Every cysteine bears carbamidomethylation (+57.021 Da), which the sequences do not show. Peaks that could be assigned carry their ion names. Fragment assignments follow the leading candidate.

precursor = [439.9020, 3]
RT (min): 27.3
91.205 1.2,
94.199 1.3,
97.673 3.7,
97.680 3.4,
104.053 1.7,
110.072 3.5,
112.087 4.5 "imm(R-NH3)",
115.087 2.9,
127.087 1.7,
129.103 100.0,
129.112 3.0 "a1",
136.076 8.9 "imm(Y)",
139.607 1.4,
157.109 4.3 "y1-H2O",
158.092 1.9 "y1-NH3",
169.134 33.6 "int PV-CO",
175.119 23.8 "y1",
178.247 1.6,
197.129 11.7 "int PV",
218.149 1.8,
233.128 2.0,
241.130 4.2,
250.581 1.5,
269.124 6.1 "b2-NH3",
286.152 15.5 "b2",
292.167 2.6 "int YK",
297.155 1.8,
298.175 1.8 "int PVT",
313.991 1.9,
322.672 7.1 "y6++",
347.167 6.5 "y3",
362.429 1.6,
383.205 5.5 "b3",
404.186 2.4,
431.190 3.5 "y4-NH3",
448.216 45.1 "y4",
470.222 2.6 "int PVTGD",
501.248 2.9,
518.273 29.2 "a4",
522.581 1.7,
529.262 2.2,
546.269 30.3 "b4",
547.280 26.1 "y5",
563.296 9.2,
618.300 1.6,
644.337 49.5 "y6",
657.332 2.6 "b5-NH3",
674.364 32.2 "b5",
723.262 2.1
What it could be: {"REPYKPVTGDR": 0.99}
Mods: none
Monoisotopic mass: 1316.6837 Da
Mass error: +0.4 ppm
Backbone bonds with an ion: 8 of 10
From protein: Uncharacterized protein (LtaPh_3634700, A0A640KUV3)
Position in protein: 23-33
Taxon: Leishmania tarentolae
Order taken from the database: R1-E2, G9-D10

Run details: The study covers Leishmania tarentolae and Trypanosoma cruzi cruzi. The proteins underwent trypsin digestion. Data were collected with HCD fragmentation on Q Exactive.